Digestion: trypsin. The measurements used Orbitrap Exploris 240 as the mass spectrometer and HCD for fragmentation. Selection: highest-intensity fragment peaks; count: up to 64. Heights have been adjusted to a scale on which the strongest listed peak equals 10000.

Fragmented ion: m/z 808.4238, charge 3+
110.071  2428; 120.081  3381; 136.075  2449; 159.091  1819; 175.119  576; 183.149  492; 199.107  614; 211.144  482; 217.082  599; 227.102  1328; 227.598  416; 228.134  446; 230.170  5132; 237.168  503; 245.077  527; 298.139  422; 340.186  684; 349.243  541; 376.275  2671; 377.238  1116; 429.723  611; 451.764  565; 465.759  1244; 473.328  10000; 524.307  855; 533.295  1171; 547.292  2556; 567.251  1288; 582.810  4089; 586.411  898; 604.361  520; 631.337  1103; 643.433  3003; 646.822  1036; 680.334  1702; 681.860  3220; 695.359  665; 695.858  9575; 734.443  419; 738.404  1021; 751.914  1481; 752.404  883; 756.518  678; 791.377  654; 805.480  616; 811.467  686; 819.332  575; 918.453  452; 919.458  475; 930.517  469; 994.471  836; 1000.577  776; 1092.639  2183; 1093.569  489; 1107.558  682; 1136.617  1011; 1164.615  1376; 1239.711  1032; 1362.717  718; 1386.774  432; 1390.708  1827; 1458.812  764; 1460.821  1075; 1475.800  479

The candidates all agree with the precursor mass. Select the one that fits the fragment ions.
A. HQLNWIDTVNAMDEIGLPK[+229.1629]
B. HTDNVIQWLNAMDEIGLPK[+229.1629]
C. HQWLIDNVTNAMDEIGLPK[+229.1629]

Choose B, HTDNVIQWLNAMDEIGLPK[+229.1629].

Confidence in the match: secure, 99%
Ions assigned: 110.071: imm(H), 159.091: imm(W), 230.170: cleaved tag, 237.168: y2^2, 376.275: y1, 473.328: y2, 567.251: b5, 586.411: y3, 643.433: y4, 646.822: b11^2, 680.334: b6, 756.518: y5, 994.471: b8, 1000.577: y7, 1107.558: b9